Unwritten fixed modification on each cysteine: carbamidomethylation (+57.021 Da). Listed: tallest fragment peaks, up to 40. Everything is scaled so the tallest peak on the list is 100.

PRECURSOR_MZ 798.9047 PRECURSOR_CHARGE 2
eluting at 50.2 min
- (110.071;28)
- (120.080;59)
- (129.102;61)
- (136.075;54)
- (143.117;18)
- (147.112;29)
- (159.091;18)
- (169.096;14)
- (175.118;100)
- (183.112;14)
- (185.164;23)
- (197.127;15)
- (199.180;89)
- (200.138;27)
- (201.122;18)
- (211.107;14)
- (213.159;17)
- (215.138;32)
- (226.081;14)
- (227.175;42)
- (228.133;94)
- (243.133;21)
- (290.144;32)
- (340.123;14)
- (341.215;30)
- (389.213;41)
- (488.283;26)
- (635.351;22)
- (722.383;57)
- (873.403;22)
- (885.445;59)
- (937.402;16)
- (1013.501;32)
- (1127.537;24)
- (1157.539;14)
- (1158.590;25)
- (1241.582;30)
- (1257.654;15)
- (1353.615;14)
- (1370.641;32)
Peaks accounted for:
120.080 → imm F
136.075 → imm Y
175.118 → y1
199.180 → a2
215.138 → int(LE-CO)
227.175 → b2
243.133 → int(LE)
290.144 → y2
389.213 → y3
488.283 → y4
635.351 → y5
722.383 → y6
885.445 → y7
1013.501 → y8
1127.537 → y9
1241.582 → y10
1353.615 → y11-NH3
1370.641 → y11
Peptide candidates:
* LLENNQYSFVVDR 99%
Modifications: none; Calculated mass: 1595.7944 Da; Mass error: +0.3 ppm; Bonds covered: 11 of 12; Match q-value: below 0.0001; Protein: Large ribosomal subunit protein uL23c (rpl23, A0T0I0); Protein positions: 27-39; Precursor neutral mass: 1595.795 Da

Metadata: The analysed material came from Phaeodactylum tricornutum. Recorded for this sample: material: cells. Cleaved with trypsin. Analysis was carried out on Q Exactive Plus.